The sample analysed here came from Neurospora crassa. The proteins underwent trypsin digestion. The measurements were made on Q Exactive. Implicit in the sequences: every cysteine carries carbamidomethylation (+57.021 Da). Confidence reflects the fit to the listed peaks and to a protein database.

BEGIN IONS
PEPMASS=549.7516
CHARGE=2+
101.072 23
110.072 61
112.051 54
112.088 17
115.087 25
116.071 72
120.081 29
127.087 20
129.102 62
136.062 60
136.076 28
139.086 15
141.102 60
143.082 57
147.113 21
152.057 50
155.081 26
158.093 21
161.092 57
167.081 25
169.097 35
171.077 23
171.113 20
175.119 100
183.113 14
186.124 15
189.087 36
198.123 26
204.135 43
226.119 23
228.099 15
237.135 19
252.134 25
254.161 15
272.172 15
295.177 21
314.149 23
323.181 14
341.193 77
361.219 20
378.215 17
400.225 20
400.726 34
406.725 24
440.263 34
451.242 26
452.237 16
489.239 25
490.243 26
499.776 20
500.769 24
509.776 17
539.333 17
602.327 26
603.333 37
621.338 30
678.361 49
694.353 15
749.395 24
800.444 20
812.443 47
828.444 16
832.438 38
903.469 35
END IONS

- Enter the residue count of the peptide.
  Its length is 10 residues.

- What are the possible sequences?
  STGS[+79.9663]FVVHGK
Posterior probability: 99%

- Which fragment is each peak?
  {"110.072": "imm(H)", "120.081": "imm(F)", "129.102": "y1-H2O", "147.113": "y1", "161.092": "a2", "171.077": "b2-H2O", "186.124": "y2-H2O", "189.087": "b2", "204.135": "y2", "228.099": "b3-H2O", "323.181": "y3-H2O", "341.193": "y3", "378.215": "y7-H3PO4 2+", "406.725": "y8-H3PO4 2+", "440.263": "y4", "500.769": "precursor-H3PO4 2+", "539.333": "y5", "812.443": "y8-H3PO4"}

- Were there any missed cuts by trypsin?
  None.

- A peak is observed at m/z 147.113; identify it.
  Identity of m/z 147.113: y1 - the last residue (K), charge 1+.

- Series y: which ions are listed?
  y1, y2, y3, y4 and y5.